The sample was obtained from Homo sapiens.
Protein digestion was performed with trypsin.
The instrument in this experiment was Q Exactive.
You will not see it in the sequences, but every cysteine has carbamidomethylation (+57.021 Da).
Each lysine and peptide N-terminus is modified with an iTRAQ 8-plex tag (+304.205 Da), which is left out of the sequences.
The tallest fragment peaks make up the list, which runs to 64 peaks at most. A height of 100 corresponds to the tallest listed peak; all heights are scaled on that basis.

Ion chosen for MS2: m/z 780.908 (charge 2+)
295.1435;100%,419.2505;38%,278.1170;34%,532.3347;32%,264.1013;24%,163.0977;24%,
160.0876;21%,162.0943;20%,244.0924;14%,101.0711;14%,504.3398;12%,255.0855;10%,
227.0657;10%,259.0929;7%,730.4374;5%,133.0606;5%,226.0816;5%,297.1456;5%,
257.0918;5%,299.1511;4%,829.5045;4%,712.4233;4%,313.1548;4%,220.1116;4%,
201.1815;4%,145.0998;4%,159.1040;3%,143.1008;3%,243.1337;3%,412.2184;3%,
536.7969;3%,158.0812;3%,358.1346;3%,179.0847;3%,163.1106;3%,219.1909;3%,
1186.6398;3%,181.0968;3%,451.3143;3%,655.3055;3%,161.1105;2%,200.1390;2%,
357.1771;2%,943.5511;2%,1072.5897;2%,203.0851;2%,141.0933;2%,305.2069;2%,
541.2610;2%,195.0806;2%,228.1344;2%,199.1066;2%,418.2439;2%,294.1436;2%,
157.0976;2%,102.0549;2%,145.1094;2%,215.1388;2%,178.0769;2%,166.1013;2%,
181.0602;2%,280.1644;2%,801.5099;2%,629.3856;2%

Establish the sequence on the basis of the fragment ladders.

The precursor, m/z 780.908 with charge state 2+, has neutral mass 1559.801 Da.

We read the b series from the N-terminus, starting from a proton (1.007):
b1 419.2505: +418.2432 = N with the terminal +304.21
b2 532.3347: +113.0842 = L/I
b3 629.3856: +97.0509 = P
b4 730.4374: +101.0518 = T
b5 829.5045: +99.0671 = V
b6 943.5511: +114.0466 = N
b7 1072.5897: +129.0386 = E
b8 1186.6398: +114.0501 = N
Subtract the last b ion from the whole peptide (MH+, less water): 356.16 = a gap, left open

The steps fix NLPTVNEN[356.16], where a mass stands for residues that they leave open. Read L as L or I.

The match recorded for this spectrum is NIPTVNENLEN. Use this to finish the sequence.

LEN accounts for the 356.16 gap (calc. 356.170).
The peptide's calculated mass is 1559.810 Da.

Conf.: 99%
Marked peaks:
  419.2505 b1
  532.3347 b2
  244.0924 y2-18
  504.3398 a2
  730.4374 b4
  133.0606 y1
  829.5045 b5
  712.4233 b4-18
  412.2184 internal-PTVN
  358.1346 internal-NEN
  1186.6398 b8
  655.3055 internal-PTVNEN
  357.1771 y3-18
  943.5511 b6
  1072.5897 b7
  541.2610 internal-PTVNE
  102.0549 immonium E
  801.5099 a5
  629.3856 b3